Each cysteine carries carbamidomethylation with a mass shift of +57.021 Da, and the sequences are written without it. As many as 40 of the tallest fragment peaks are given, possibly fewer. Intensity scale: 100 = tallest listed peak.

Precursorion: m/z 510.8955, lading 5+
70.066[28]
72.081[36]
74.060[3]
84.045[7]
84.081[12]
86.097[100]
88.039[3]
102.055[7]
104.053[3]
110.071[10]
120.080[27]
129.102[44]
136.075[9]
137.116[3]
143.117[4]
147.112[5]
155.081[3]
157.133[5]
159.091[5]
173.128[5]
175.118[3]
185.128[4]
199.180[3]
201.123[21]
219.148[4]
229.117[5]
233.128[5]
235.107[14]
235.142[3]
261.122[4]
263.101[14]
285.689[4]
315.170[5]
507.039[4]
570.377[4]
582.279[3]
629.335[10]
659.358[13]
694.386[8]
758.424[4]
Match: LKDIGPEVVKKVNAVFEWHITK
Confidence: 0.60
Other possibilities: something else (prob. 0.40)
Annotation:
  70.066 immonium P
  72.081 immonium V
  74.060 y1^2
  84.045 immonium E-H2O
  84.081 immonium K-NH3
  86.097 immonium L/I
  88.039 immonium D
  102.055 immonium E
  110.071 immonium H
  120.080 immonium F
  129.102 y1-H2O
  147.112 y1
  155.081 int GP
  159.091 immonium W
  201.123 int DI-CO
  229.117 int DI
  694.386 y18^3

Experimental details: The sample under study is from Homo sapiens. Proteins were subjected to digestion with trypsin. Frag. method: HCD.